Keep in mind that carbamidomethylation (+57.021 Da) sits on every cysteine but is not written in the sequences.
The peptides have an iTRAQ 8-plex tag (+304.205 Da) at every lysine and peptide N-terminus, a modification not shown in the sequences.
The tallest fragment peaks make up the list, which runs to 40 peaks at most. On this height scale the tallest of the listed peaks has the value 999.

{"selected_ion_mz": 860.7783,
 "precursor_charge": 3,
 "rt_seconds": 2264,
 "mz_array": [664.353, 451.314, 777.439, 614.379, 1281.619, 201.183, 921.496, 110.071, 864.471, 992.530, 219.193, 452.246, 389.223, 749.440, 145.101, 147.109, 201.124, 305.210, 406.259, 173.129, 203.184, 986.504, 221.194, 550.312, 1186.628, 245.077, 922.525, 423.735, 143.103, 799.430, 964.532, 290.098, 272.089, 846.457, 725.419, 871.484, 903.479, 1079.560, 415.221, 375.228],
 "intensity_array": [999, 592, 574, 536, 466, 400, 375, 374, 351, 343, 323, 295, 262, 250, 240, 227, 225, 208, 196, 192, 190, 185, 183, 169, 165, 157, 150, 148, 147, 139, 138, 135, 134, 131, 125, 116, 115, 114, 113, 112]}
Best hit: TGSNISGASSDISLDEQYK (99%)
Theoretical neutral mass: 2579.3176 Da; Precursor mass error: -1.8 ppm; Intensity explained: 67%; Cleavages seen: 14 of 18; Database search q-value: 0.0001; Protein: Oxysterol-binding protein (OSBP, A0A452DT16); Protein positions: 373-391; Taxon: Capra hircus; Precursor neutral mass: 2579.313 Da; Residues whose order the peaks leave open: G2-S3, S10-D11, S13-L14, E16-Q17
Ions assigned:
173.129,internal IS-CO
201.124,internal IS
245.077,internal DE
272.089,internal SSD-H2O
290.098,internal SSD
305.210,tag ion
406.259,b1
451.314,y1
550.312,b3
614.379,y2
664.353,b4
749.440,a5
777.439,b5
846.457,b6-H2O
864.471,b6
871.484,y4
903.479,b7-H2O
921.496,b7
964.532,a8
986.504,y5
992.530,b8
1079.560,b9
1186.628,y7
1281.619,b11

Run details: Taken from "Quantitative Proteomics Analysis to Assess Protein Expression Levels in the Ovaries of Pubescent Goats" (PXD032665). The biological material was derived from Capra hircus. Conditions of this sample: strain: Anhui white goat; material: ovary; itraq mix: prepubertal and pubertal ovaries. The sample was digested using trypsin. Spectrometer: Q Exactive HF.